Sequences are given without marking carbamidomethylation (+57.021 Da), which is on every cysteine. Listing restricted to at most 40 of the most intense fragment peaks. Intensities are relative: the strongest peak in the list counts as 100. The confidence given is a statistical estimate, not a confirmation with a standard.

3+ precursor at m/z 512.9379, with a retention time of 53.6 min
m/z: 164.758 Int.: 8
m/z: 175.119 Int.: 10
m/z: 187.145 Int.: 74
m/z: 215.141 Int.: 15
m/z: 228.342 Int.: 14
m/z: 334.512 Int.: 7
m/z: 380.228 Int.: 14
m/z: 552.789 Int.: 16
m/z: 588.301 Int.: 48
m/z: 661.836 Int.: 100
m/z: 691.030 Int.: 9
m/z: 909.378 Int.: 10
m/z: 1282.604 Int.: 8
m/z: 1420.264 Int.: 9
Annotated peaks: 175.119 (y1 +R), 380.228 (y6 2+), 552.789 (y9 2+ +TED), 588.301 (y10 2+ +A), 661.836 (y11 2+ +F), 215.141 (b2 +TL), 187.145 (a2)
Sequence: TLFATEDSLEVRR, probability 90%
Mods: none
Elemental formula: C66H109N19O23
Mass error: -1.6 ppm
Taxon: Mus musculus
Precursor neutral mass: 1535.792 Da
Order taken from the database: T1-L2, T5-D7, S8-R12

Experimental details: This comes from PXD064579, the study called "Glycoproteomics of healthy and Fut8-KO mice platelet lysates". Material from Mus musculus was analysed. Sample details: material: platelet lysate; extract: HILIC glycopeptide enrichment of tryptic peptides. Proteins were subjected to digestion with trypsin. MS/MS on Orbitrap Exploris 480, fragmentation by HCD.